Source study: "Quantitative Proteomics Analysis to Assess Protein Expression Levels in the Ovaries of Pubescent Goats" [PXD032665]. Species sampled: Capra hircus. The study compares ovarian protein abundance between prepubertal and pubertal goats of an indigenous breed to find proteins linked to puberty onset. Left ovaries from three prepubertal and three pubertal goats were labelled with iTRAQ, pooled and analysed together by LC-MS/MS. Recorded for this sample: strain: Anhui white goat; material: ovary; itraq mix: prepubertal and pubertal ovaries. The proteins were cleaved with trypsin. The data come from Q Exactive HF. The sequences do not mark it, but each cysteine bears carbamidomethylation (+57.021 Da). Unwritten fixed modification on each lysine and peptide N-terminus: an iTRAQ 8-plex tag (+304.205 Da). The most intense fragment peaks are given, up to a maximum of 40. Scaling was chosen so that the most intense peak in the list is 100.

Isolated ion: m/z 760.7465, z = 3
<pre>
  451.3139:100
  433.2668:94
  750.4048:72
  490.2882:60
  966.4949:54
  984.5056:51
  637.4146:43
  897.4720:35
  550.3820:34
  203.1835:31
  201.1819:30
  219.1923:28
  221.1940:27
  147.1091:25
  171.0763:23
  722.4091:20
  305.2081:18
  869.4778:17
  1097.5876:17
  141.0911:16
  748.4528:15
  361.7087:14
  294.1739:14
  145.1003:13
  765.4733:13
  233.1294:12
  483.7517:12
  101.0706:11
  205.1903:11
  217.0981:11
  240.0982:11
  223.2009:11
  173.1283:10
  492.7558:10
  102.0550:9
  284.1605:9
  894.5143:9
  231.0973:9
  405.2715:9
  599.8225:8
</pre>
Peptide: QGPYFSLTSTEQSVK - 0.99
Mass error: -3.6 ppm; Matched intensity: 68%; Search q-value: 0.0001; Neutral mass: 2279.218 Da
Fragment assignments:
- 101.0706: immonium Q
- 102.0550: immonium E
- 231.0973: int. TE
- 305.2081: intact tag
- 405.2715: a1
- 433.2668: b1
- 451.3139: y1
- 490.2882: b2
- 550.3820: y2
- 637.4146: y3
- 722.4091: a4
- 748.4528: y4-NH3
- 750.4048: b4
- 765.4733: y4
- 869.4778: a5
- 894.5143: y5
- 897.4720: b5
- 966.4949: b6-H2O
- 984.5056: b6
- 1097.5876: b7